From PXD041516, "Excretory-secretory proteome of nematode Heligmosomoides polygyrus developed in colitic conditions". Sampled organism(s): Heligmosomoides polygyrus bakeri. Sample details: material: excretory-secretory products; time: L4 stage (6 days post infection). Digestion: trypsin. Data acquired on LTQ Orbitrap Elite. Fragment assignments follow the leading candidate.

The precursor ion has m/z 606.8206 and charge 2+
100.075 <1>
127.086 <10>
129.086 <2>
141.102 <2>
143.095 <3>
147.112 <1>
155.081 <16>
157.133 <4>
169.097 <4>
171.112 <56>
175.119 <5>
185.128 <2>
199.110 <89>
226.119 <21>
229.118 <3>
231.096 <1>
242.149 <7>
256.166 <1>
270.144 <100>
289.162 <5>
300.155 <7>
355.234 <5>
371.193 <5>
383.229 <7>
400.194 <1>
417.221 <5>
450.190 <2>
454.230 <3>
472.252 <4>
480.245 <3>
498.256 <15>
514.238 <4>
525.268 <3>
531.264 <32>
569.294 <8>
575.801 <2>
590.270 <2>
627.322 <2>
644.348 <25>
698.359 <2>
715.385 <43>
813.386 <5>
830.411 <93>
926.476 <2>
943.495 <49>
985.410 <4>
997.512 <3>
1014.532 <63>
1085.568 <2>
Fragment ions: a1 (100.075) | int. AL-CO (157.133) | a2 (171.112) | y1 (175.119) | int. AL (185.128) | b2 (199.110) | int. LD (229.118) | a3 (242.149) | int. AAL (256.166) | b3 (270.144) | y2 (289.162) | int. ALD (300.155) | a4 (355.234) | int. AALD (371.193) | b4 (383.229) | y3-NH3 (400.194) | y3 (417.221) | y8++ (472.252) | b5-H2O (480.245) | b5 (498.256) | y4-NH3 (514.238) | y4 (531.264) | b6 (569.294) | y5-NH3 (627.322) | y5 (644.348) | y6-NH3 (698.359) | y6 (715.385) | y7-NH3 (813.386) | y7 (830.411) | y8-NH3 (926.476) | y8 (943.495) | y9-NH3 (997.512) | y9 (1014.532) | y10 (1085.568)
Putative IDs:
- (+26.02)-TAALDAINQNR 85%
Modified residues: an acetaldehyde adduct on the N-terminus | Intensity explained: 89% | Order not fixed by the main ion series: none